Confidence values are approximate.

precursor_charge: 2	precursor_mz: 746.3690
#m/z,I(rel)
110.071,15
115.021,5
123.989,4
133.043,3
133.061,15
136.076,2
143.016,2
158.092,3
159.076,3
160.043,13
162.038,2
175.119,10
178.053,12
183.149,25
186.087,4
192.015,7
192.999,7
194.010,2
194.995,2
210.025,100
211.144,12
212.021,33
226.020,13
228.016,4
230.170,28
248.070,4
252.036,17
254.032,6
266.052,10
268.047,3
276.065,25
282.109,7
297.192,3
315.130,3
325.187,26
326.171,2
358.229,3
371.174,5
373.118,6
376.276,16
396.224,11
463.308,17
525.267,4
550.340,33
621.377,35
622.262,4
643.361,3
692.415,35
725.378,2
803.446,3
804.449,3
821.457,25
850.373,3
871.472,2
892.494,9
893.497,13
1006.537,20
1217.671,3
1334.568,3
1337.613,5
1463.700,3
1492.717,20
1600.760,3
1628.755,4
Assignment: DC[Carbamidomethyl]PLNAEAASSK[TMT6plex]
Certainty: 0.99
Modifications: carbamidomethylation on C2 and a TMT 6/10/11-plex tag on K12
Molecular formula: C58[13C]4H103N16[15N]O23S
Monoisotopic mass: 1490.7238 Da
Precursor mass error: -0.2 ppm
Intensity explained: 42%
Bonds covered: 10 of 11
Taxon: Homo sapiens
Precursor neutral mass: 1490.723 Da
Residues the ladder does not order: D1-C2
Peaks accounted for:
ion	m/z
imm C(cam)	133.043
intact tag	230.170
a2	248.070
b2	276.065
int NAE	315.130
int PLN	325.187
int C[Carbamidomethyl]PL	371.174
b3	373.118
y1	376.276
int PLNA	396.224
y2	463.308
int PLNAE	525.267
y3	550.340
y4	621.377
y5	692.415
y6-18	803.446
y6	821.457
y7	892.494
y8	1006.537

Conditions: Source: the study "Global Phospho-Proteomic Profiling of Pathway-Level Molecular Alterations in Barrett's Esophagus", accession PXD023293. The sample was sourced from Homo sapiens. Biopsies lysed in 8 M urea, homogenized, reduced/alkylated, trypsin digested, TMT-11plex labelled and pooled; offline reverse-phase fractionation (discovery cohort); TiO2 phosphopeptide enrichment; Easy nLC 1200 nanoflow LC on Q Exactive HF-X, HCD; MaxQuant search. Sample details: material: esophageal biopsy; multiplexed: Barrett's esophagus, paired adjacent normal and non-Barrett's control biopsies. Proteolysis: trypsin. Measured on Q Exactive HF-X. Peaks come from MaxQuant's processed lists, in which most multiply charged fragments are given as 1+.